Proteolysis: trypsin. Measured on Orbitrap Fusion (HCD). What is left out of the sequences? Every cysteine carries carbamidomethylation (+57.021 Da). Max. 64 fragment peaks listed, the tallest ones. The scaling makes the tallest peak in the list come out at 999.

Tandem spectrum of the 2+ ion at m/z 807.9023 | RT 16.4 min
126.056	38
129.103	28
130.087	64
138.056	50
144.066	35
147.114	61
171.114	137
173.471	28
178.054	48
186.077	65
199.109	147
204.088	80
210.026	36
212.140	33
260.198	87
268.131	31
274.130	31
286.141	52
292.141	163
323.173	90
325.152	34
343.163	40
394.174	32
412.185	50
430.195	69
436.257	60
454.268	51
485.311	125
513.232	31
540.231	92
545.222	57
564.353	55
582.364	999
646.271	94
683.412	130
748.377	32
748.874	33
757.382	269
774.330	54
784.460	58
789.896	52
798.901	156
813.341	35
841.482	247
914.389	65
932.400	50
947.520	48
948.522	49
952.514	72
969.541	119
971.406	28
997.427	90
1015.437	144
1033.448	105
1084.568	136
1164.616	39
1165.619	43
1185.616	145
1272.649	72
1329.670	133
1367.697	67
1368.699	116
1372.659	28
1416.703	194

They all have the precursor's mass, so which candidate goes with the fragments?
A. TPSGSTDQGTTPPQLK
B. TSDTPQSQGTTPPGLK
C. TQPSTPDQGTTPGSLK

Choose A, TPSGSTDQGTTPPQLK. Tally of matched b and y ions: 22 for A, 3 for B and 3 for C.

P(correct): 99%
Peaks accounted for: y1 = 147.114 | y2 = 260.198 | y4 = 485.311 | y5 = 582.364 | y6 = 683.412 | y7 = 784.460 | y8 = 841.482 | y9 = 969.541 | y10 = 1084.568 | y11 = 1185.616 | y12 = 1272.649 | y13 = 1329.670 | y14 = 1416.703 | y15^2+ = 757.382 | b2 = 199.109 | b3 = 286.141 | b4 = 343.163 | b5 = 430.195 | b7 = 646.271 | b8 = 774.330 | b10 = 932.400 | b11 = 1033.448 | y1-H2O = 129.103 | y1-NH3 = 130.087 | y9-NH3 = 952.514 | y15-H2O^2+ = 748.377 | y15-NH3^2+ = 748.874 | b3-H2O = 268.131 | b4-H2O = 325.152 | b5-H2O = 412.185 | b6-H2O = 513.232 | b9-H2O = 813.341 | b10-H2O = 914.389 | b11-H2O = 1015.437 | a2 = 171.114 | precursor-H2O^2+ = 798.901 | int(PPQ) = 323.173 | int(PPQL) = 436.257 | int(PSGSTD) = 545.222